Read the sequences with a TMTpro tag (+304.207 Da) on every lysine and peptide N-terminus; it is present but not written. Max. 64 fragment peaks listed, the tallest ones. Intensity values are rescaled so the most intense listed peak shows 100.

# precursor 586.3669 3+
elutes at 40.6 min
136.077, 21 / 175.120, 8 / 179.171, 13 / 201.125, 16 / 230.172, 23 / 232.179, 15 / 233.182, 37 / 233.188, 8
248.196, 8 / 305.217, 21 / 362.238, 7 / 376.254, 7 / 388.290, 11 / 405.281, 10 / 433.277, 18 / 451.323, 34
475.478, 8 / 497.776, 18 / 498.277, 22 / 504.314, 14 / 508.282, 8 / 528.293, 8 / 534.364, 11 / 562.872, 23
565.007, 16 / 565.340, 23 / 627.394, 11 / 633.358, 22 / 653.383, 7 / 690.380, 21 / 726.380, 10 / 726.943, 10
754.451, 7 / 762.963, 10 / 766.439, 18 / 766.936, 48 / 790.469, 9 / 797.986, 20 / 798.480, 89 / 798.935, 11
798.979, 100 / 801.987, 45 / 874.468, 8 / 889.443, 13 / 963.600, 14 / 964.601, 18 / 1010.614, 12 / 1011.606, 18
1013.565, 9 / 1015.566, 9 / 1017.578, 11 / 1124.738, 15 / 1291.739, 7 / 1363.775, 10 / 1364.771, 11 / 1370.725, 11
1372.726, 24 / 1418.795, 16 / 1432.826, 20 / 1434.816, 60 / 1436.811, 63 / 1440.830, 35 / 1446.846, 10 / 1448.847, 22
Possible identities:
1) GAAEGPSKK (confident, 99%)
Formula: C59[13C]21H136N14[15N]6O22
Calculated monoisotopic mass: 1756.0665 Da
Error: +7.0 ppm
Share of listed intensity explained: 17%
Bonds covered: 7 of 8
Protein match: Cleavage and polyadenylation specificity factor subunit 1 (Cpsf1, Q9EPU4)
Organism: Mus musculus
Observed mass: 1756.079 Da
Explained peaks: 451.32 -> y1, 534.36 -> y4^2, 1124.74 -> y5, 562.87 -> y5^2, 627.39 -> y6^2, 362.24 -> b1, 433.28 -> b2, 504.31 -> b3, 633.36 -> b4, 690.38 -> b5, 874.47 -> b7, 405.28 -> a2, 305.22 -> tag ion

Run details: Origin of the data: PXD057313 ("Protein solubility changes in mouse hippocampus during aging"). Sample source (organism): Mus musculus. Experimental condition: run type: fraction series; material: hippocampus; fraction: 1. Peptides were generated by digestion with trypsin. Tandem mass spectra were obtained on Orbitrap Exploris 480 by means of HCD fragmentation.